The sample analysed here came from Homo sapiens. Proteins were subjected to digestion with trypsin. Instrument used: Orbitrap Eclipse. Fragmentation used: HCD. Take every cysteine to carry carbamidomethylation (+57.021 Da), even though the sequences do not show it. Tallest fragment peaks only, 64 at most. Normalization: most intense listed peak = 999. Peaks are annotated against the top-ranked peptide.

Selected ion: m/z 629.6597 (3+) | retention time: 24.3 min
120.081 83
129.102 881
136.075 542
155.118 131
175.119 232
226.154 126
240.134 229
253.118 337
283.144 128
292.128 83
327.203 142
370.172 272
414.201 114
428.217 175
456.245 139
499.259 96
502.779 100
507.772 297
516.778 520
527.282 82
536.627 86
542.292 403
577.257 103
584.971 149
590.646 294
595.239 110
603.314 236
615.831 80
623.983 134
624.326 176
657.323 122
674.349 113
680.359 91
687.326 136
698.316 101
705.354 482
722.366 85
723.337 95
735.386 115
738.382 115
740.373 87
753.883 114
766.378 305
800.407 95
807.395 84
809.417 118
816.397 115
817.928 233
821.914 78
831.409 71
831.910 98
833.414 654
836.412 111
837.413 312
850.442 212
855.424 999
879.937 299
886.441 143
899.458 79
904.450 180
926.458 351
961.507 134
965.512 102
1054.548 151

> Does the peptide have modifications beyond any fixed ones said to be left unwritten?
No.

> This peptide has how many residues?
Residue count: 17.

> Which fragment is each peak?
120.081: imm(F)
136.075: imm(Y)
226.154: b2
253.118: y2
292.128: internal YQ
327.203: internal PTK
428.217: y7 2+
456.245: internal PTKE
507.772: b10-H2O 2+
516.778: b10 2+
542.292: b6
577.257: internal PSSAAY
603.314: internal PTKEF
615.831: b12 2+
623.983: precursor-NH3 3+
657.323: y5
705.354: b7
735.386: b14-H2O 2+
766.378: internal PTKEFY
809.417: b15-NH3 2+
817.928: b15 2+
831.409: y15 2+
831.910: y15 2+ isotope
833.414: b8
837.413: y7-H2O
855.424: y7
879.937: y16 2+
899.458: b16 2+
926.458: y8
961.507: b9
1054.548: y9

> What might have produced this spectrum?
#1 KPSSAAYQKAPTKEFYA (high)

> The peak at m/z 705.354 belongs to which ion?
mz=705.354; ion=b7; description=the first 7 residues (KPSSAAY), charge 1+

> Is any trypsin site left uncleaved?
Uncut after K9 and K13; total 2.

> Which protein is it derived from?
Syndecan-2 (SDC2, P34741), residues 185 to 201.

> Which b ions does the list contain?
b2, b6, b7, b8, b9, b10, b12, b15 and b16.